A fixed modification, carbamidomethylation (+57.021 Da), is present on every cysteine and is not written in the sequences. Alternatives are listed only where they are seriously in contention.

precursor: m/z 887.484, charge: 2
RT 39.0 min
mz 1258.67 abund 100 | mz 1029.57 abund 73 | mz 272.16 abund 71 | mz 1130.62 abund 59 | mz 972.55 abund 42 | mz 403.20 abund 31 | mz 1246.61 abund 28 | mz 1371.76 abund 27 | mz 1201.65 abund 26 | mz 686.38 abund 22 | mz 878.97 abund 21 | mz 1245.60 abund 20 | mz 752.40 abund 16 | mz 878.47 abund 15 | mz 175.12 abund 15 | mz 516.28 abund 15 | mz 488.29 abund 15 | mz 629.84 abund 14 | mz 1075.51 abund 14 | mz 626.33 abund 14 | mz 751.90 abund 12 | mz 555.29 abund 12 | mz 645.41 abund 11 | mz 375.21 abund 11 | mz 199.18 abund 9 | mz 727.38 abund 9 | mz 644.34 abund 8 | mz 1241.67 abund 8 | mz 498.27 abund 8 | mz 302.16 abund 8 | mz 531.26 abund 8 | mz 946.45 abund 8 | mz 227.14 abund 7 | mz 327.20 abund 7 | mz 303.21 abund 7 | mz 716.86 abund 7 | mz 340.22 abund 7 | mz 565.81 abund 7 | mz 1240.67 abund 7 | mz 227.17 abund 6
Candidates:
* TGLMLGATGPTETQIKR (prob. 0.90)
PTMs: none | Formula: C75H132N22O25S | Theoretical neutral mass: 1772.9455 Da | Intensity explained: 84% | Bonds covered: 10 of 16 | Source protein: Protein Z-dependent protease inhibitor (SERPINA10, Q9UK55) | Protein positions: 110-126 | Organism: Homo sapiens | Measured neutral mass: 1772.953 Da | Residues whose order the peaks leave open: T1-L3, P10-E12, T13-I15
Marked peaks: y12+ at 1258.67, y9+ at 1029.57, b3+ at 272.16, y10+ at 1130.62, y8+ at 972.55, b4+ at 403.20, y13+ at 1371.76, y11+ at 1201.65, y13++ at 686.38, precursor-NH3++ at 878.97, y14++ isotope at 752.40, precursor-H2O++ at 878.47, y1+ at 175.12, b5+ at 516.28, a5+ at 488.29, y12++ at 629.84, b7-H2O+ at 626.33, y14++ at 751.90, b6-H2O+ at 555.29, y5+ at 645.41, a4+ at 375.21, b8-H2O+ at 727.38, b7+ at 644.34, y12-H2O+ isotope at 1241.67, b5-H2O+ at 498.27, y2+ at 303.21, y10++ at 565.81, y12-H2O+ at 1240.67

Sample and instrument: The sample was obtained from Homo sapiens. Note that fragmentation was by HCD.